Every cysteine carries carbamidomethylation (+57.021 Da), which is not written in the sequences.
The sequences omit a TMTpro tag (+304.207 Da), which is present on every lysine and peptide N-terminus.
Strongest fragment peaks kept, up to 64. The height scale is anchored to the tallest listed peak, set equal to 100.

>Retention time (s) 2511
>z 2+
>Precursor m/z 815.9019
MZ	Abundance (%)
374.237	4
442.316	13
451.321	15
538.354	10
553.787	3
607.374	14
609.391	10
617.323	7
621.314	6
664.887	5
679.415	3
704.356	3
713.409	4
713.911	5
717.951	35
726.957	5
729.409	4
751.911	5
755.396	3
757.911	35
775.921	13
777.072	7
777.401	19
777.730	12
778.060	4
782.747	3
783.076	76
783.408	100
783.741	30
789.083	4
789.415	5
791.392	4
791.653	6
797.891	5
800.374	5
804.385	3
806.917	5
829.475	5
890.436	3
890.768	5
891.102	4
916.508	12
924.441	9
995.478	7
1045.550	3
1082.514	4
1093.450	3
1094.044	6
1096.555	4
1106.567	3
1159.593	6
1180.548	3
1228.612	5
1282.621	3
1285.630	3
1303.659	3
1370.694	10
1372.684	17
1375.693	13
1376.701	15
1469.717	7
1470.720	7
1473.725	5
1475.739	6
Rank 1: S(ph)NESGYASK
ID confidence: 90%
Not ruled out: none
Mods: phosphorylation on S1; Chemical formula: C54[13C]14H110N13[15N]4O26P; Calculated mass: 1629.7897 Da; Precursor mass error: -0.3 ppm; Matched intensity: 14%; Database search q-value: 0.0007; Protein: Rhoptry neck protein 2 (PF3D7_1452000, Q8IKV6); Residues: 859-867
Peak annotations:
451.321: y1
538.354: y2
609.391: y3
617.323: b3-H3PO4
704.356: b4-H3PO4
829.475: y5
916.508: y6
924.441: b6-H3PO4
995.478: b7-H3PO4
1045.550: y7
1082.514: b8-H3PO4
1093.450: b7
1159.593: y8

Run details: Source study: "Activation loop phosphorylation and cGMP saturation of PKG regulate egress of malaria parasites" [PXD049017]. Derived from Plasmodium falciparum 3D7. Sample details: strain: 3D7; material: schizonts; treatment: compound 2 for 2 h then washout for 15 min; extract: phosphopeptides (SMOAC TiO2 and Fe-NTA), high pH reversed-phase fraction; tmt mix: PKG-GFP control, pkg T695A and pkg T695E lines (rapamycin treated), 3 biological x 2 technical replicates; fraction: 4. Digest: trypsin. Mass spectrometer: Orbitrap Eclipse. Fragmentation method: CID.